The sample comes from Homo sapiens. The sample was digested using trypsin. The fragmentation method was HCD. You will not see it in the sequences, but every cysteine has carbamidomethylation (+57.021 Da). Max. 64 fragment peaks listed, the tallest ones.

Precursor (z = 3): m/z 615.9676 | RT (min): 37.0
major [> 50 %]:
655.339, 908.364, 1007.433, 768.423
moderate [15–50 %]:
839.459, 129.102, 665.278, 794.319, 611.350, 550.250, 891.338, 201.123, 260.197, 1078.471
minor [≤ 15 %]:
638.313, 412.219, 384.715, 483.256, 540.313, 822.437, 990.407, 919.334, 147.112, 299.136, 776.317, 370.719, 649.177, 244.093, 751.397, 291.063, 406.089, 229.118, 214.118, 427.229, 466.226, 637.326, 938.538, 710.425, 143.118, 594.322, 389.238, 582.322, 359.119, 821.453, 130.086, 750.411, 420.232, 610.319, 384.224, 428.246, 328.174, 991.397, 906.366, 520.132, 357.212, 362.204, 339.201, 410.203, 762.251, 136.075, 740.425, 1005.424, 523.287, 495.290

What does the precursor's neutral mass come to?
A neutral mass of 1844.881 Da follows from (m/z − 1.00728) × 3.

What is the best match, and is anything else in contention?
DLKPSNLAVN[Deamidated]EDCELK
Confidence: near certain, 99%

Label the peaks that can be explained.
- y1-H2O, 129.102
- y1-NH3, 130.086
- y1, 147.112
- a2, 201.123
- b2, 229.118
- y2, 260.197
- int(PSN), 299.136
- b6(2+), 328.174
- b3-H2O, 339.201
- b3, 357.212
- b7(2+), 384.715
- y3, 389.238
- int(PSNL), 412.219
- b8(2+), 420.232
- int(KPSN), 427.229
- int(PSNLA), 483.256
- int(N[Deamidated]EDC), 520.132
- b5-H2O, 523.287
- int(PSNLAV), 582.322
- b6-H2O, 637.326
- b6-NH3, 638.313
- b6, 655.339
- a7, 740.425
- b7-H2O, 750.411
- b7-NH3, 751.397
- b7, 768.423
- y6-NH3, 776.317
- b8-H2O, 821.453
- b8-NH3, 822.437
- b8, 839.459
- y7-NH3, 891.338
- y7, 908.364
- y8-NH3, 990.407
- y8, 1007.433
- y9, 1078.471

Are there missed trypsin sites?
Zero.